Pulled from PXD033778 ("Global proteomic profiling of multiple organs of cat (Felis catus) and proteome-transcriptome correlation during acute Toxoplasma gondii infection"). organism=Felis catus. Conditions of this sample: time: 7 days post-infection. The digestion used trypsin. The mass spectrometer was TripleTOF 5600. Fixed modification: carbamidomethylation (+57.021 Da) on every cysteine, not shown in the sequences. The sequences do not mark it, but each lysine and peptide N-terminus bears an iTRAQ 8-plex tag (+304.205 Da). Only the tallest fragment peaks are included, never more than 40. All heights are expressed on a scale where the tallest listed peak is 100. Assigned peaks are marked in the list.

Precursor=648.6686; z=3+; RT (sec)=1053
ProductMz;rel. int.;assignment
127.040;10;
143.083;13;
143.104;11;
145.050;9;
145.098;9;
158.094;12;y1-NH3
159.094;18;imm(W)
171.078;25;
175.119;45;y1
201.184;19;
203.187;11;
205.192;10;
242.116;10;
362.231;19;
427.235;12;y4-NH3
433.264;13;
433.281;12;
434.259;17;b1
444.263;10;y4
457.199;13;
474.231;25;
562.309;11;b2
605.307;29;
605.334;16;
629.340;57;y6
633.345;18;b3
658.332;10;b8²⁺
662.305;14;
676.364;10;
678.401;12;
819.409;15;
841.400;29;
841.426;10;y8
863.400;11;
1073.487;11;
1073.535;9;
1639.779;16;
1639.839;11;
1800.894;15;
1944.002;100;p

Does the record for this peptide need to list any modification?
No reportable modification.

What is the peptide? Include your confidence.
EQAWQRPDGQPATR 99%

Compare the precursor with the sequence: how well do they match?
The calculated m/z equals 648.6712; accordingly, the error equals -3.9 ppm.

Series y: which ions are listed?
y1, y4, y6 and y8.